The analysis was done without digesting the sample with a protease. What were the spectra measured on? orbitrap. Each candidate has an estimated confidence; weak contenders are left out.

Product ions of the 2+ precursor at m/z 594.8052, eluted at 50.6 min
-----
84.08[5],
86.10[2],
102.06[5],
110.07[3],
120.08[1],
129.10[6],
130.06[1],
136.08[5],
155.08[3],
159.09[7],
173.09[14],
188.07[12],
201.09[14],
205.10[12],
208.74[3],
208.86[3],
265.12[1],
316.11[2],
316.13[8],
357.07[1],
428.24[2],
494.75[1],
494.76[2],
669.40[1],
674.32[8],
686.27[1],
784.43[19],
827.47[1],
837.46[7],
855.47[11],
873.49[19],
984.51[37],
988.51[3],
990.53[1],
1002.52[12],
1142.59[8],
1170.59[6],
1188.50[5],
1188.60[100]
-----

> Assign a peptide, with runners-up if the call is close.
  AEDLRAKAEW: 99%

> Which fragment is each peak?
1188.60  parent
984.51  b9
873.49  y7
784.43  b7
201.09  b2
173.09  a2
205.10  y1
855.47  b8
316.13  y2-H2O
159.09  immonium W
837.46  b8-H2O
102.06  immonium E
84.08  immonium K-NH3
988.51  y8
86.10  immonium L/I
494.76  y8(2+)
316.11  b3
428.24  b8(2+)
827.47  a8

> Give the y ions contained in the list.
y1, y7 and y8.

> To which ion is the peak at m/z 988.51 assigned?
m/z 988.51 = y8; the last 8 residues (DLRAKAEW), charge 1+.